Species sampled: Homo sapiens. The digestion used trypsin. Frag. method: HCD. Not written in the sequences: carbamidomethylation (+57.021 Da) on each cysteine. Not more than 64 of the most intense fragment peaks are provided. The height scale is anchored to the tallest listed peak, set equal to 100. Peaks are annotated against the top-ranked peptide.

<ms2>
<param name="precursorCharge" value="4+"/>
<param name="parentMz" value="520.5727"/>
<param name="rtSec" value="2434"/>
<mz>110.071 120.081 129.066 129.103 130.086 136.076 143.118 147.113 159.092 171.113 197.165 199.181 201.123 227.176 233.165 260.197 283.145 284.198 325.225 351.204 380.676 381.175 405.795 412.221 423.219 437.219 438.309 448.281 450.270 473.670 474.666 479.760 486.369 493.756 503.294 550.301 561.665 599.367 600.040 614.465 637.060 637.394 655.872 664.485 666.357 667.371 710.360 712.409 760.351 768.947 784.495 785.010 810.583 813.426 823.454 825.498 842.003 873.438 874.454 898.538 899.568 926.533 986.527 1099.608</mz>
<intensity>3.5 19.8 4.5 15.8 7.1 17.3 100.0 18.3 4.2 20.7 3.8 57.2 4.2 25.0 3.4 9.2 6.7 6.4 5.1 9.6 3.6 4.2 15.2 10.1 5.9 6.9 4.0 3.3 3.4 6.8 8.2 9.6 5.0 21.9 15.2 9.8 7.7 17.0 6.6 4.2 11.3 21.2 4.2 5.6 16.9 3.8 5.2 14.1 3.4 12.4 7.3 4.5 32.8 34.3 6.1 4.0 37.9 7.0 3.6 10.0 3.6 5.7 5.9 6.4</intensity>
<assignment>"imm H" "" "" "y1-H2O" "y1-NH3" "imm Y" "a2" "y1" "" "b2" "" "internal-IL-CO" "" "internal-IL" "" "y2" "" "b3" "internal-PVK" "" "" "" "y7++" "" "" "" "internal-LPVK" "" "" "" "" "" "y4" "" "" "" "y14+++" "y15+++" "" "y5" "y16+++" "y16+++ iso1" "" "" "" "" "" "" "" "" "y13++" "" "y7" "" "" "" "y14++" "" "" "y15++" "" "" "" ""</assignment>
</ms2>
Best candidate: GILIDTSRHYLPVKIILK (near certain, 99%)
Modified residues: none | Chemical formula: C98H167N25O24 | Calculated mass: 2078.2616 Da | Bond coverage: 9 of 17 | From protein: Beta-hexosaminidase subunit beta (HEXB, P07686) | Protein positions: 204-221 | Species: Homo sapiens | Observed mass: 2078.262 Da | Order not fixed by the main ion series: G1-I2, T6-L11, P12-V13